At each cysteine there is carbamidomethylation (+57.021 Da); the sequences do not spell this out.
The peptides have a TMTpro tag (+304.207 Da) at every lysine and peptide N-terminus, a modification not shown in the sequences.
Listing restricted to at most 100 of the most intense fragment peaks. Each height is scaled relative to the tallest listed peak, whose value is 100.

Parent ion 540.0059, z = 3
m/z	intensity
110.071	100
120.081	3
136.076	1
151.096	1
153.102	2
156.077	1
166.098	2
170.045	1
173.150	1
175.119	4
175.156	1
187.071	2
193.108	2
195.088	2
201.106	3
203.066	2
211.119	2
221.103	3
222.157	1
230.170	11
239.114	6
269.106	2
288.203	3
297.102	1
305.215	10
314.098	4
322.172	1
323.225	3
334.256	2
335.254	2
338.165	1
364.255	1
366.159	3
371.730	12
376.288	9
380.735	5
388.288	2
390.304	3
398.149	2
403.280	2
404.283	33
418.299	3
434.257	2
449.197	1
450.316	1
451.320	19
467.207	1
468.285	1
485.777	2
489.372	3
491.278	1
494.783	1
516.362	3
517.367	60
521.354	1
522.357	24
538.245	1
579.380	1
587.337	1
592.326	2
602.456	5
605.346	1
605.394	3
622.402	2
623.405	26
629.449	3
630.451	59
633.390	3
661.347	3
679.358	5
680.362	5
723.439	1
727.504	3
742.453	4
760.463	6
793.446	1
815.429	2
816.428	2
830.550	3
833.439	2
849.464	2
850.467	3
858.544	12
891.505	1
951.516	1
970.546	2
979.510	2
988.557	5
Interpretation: VLIPMHTAK
Confidence: 0.99
Mods: only the fixed ones; Chemical formula: C62[13C]14H130N14[15N]4O17S; Calculated monoisotopic mass: 1616.9933 Da; Share of listed intensity explained: 77%; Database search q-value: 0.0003; Protein: Serine/threonine-protein phosphatase 2A 56 kDa regulatory subunit alpha isoform (PPP2R5A, Q15172); Protein's organism: Homo sapiens
Explained peaks: 451.32 y1 +K, 522.36 y2 +A, 623.41 y3 +T, 760.46 y4 +H, 380.74 y4^2, 891.51 y5 +M, 988.56 y6 +P, 494.78 y6^2, 404.28 b1 +V, 517.37 b2 +L, 630.45 b3 +I, 727.50 b4 +P, 858.54 b5 +M, 605.39 y3-H2O, 742.45 y4-H2O, 371.73 y4-H2O^2, 970.55 y6-H2O, 485.78 y6-H2O^2, 376.29 a1, 489.37 a2, 602.46 a3, 830.55 a5, 211.12 internal HT-CO, 221.10 internal HT-H2O, 239.11 internal HT, 269.11 internal MH, 366.16 internal PMH, 467.21 internal PMHT, 538.25 internal PMHTA, 110.07 imm. H, 305.22 tag ion

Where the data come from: Organism of origin: Homo sapiens. The proteins had been digested by trypsin. Run on Orbitrap Exploris 480, fragmented with HCD.